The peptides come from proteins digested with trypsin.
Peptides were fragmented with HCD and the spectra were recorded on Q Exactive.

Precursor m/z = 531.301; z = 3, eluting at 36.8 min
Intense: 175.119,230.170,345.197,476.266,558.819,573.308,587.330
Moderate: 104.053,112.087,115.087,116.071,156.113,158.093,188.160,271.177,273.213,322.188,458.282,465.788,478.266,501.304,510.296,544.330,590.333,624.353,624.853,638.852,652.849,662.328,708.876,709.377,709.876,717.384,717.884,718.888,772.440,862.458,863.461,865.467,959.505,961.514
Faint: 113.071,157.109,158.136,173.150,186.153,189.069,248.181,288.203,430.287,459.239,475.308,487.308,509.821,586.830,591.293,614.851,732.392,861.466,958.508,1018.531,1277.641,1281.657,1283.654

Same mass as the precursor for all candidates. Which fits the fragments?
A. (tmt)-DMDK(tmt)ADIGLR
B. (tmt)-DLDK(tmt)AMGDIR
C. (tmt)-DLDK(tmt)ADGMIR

C. In terms of matched b and y ions, the counts are 5 for A, 12 for B and 15 for C.

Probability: 0.99
Annotated peaks:
M immonium: 104.053
R-NH3 immonium: 112.087
y_1-H2O: 157.109
y_1-NH3: 158.093
y_1: 175.119
GM internal: 189.069
tag ion: 230.170
y_2-NH3: 271.177
y_2: 288.203
b_1: 345.197
a_2: 430.287
b_2: 458.282
y_4-NH3: 459.239
b_4++: 465.788
y_4: 476.266
b_5++: 501.304
y_7++: 510.296
DK(tmt)A internal: 544.330
b_6++: 558.819
b_3: 573.308
b_7++: 587.330
y_5: 591.293
y_9++: 624.353
y_9++ 13C: 624.853
b_8++: 652.849
y_6: 662.328